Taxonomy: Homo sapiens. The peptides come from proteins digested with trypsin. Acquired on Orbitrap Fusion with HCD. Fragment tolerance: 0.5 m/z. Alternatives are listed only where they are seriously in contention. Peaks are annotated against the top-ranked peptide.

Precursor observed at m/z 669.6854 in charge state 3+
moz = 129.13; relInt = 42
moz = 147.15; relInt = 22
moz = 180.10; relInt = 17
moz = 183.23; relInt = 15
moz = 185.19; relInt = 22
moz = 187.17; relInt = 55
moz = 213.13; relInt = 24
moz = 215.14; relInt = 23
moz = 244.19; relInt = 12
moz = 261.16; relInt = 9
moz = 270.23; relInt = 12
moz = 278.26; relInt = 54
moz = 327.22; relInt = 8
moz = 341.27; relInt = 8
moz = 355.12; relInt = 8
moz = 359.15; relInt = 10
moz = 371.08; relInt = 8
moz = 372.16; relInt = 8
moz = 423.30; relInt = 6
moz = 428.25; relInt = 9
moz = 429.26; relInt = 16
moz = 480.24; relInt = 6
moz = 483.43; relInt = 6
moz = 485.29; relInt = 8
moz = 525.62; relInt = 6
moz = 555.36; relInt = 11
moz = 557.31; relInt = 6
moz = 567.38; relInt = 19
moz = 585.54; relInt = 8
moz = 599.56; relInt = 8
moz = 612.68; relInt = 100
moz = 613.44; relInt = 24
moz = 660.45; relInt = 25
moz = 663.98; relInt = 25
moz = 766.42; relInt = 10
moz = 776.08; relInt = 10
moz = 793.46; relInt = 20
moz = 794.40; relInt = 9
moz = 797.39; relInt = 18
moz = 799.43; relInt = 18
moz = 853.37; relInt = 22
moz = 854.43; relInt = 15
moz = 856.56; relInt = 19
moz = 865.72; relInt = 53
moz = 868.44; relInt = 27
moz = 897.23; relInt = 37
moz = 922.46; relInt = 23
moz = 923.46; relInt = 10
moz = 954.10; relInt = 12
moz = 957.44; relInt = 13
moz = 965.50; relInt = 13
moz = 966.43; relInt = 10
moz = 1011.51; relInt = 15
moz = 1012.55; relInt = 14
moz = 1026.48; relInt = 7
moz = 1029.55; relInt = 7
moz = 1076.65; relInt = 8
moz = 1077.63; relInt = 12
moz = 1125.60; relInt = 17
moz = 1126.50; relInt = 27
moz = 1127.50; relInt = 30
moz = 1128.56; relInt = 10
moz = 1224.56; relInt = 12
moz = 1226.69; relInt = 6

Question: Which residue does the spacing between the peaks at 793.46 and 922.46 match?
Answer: The peaks are 129.00 apart, matching glutamate (E) with residue mass 129.04.

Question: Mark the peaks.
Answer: [(129.13, "y1-H2O"), (147.15, "y1"), (187.17, "a2"), (215.14, "b2"), (261.16, "y2-NH3"), (278.26, "y2"), (480.24, "y4"), (525.62, "y9(2+)"), (557.31, "b5"), (567.38, "y5"), (660.45, "y12-H2O(2+)"), (663.98, "precursor-H2O(3+)"), (793.46, "y7"), (794.40, "y7 isotope"), (799.43, "b7"), (856.56, "b8 or b16-H2O(2+)"), (865.72, "b16(2+)"), (897.23, "y16(2+)"), (922.46, "y8"), (923.46, "y8 isotope"), (957.44, "b9")]

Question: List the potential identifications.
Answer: {"TLADRLEGTKELLSSDMK": "confident"}

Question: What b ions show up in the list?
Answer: b2, b5, b7, b9 and b16.